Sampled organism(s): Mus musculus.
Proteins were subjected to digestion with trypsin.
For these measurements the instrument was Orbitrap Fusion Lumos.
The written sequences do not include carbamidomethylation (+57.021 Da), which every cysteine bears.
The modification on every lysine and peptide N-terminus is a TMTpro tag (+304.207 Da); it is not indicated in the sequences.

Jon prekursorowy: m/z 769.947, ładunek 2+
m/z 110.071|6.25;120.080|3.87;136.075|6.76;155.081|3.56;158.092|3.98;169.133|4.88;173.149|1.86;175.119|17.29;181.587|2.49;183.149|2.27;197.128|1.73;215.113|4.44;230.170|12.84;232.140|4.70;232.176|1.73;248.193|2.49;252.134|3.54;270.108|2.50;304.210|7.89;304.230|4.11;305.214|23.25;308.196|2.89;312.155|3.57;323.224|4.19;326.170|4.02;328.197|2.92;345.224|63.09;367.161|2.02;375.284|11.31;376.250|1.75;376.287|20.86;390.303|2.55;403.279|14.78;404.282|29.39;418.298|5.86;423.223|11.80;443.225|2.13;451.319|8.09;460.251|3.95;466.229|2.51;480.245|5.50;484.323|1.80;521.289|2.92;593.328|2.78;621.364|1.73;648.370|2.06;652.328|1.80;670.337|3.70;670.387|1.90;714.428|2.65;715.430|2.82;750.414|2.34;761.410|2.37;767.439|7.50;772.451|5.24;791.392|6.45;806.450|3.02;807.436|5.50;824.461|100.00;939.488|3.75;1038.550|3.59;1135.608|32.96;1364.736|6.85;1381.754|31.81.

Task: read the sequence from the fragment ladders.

The precursor, m/z 769.947 with charge state 2+, has neutral mass 1537.879 Da.

y fragments, read from the C-terminus, starting with one water and one proton (19.018):
y1 175.119: +156.101 = R
y2 232.140: +57.021 = G
y3 345.224: +113.084 = L/I
y4 460.251: +115.027 = D
y6 670.387: +210.136 = a gap, perhaps L/I + P
y7 767.439: +97.052 = P
y8 824.461: +57.022 = G
y9 939.488: +115.027 = D
y10 1038.550: +99.062 = V
y11 1135.608: +97.058 = P
Step from the final y ion to the whole peptide (MH+): 403.28 = V with the terminal +304.21

Series: b; read from: N-terminus; start: a proton (1.007):
b1 404.282: +403.275 = V with the terminal +304.21
b? 715.430: +311.148 = a gap (residues unknown)
b? 772.451: +57.021 = G

Combined: VPVDGP[210.136]DLGR. These steps give only the mass of each gap. Any L could be I.

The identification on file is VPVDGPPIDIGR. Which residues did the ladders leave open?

The gap of 210.136 is PI, calculated 210.137.
The peptide's calculated mass is 1537.879 Da.

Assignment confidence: 99%
Peak labels:
155.081: int. GP
158.092: y(1)-NH3
169.133: int. PV-CO
175.119: y(1)
197.128: int. PV
215.113: y(2)-NH3
232.140: y(2)
252.134: int. GPP
270.108: int. DGP
305.214: whole tag
308.196: int. PPI
312.155: int. PVD
326.170: int. PID
328.197: y(3)-NH3
345.224: y(3)
367.161: int. DGPP
376.287: a(1)
404.282: b(1)
423.223: int. PPID
443.225: y(4)-NH3
460.251: y(4)
466.229: int. PVDGP
593.328: int. PPIDIG
670.387: y(6)
715.430: b(4)
750.414: y(7)-NH3
767.439: y(7)
772.451: b(5)
806.450: y(8)-H2O
807.436: y(8)-NH3
824.461: y(8)
939.488: y(9)
1038.550: y(10)
1135.608: y(11)